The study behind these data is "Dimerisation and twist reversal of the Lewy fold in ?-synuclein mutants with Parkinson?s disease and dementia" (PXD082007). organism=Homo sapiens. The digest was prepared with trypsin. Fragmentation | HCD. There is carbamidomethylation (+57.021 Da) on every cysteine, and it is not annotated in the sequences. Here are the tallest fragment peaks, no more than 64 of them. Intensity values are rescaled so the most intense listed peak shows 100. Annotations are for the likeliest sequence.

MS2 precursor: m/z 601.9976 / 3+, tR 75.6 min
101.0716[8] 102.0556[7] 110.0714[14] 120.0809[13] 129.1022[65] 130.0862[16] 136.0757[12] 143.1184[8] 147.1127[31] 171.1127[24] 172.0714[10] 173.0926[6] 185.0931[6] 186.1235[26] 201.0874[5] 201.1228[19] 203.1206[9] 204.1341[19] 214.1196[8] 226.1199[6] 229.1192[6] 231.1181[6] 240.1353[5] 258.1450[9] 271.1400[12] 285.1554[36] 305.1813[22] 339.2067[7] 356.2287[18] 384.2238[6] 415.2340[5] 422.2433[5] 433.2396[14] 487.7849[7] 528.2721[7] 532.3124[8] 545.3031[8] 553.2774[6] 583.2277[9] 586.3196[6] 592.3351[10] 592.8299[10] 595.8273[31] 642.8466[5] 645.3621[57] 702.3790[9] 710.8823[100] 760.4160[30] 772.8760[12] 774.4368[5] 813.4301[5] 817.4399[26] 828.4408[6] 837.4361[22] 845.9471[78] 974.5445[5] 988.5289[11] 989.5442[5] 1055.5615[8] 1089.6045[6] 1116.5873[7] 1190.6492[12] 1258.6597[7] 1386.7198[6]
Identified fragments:
147.11,y1 +K
204.13,y2 +G
305.18,y3 +T
433.24,y4 +Q
532.31,y5 +V
1089.60,y10
545.30,y10++
1190.65,y11 +T
595.83,y11++
645.36,y12++ +V
710.88,y13++ +M
760.42,y14++ +V
817.44,y15++ +N
845.95,y16++ +G
171.11,b2 +IG
285.16,b3 +N
384.22,b4 +V
129.10,y1-H2O
130.09,y1-NH3
186.12,y2-H2O
415.23,y4-H2O
258.15,y5-NH3++
837.44,y16-NH3++
143.12,a2
356.23,a4
172.07,internal GN
201.12,internal VT
203.12,internal VM-CO
214.12,internal NV
231.12,internal VM
271.14,internal GNV
101.07,Imm-Q
Leading candidate: IGNVMVTTSRNVVQTGK (confident, 99%)
PTMs: none; Formula: C75H134N24O25S; Source protein: Late secretory pathway protein AVL9 homolog (AVL9, Q8NBF6); Location: 592-608; Protein's organism: Homo sapiens; Order taken from the database: T8-V12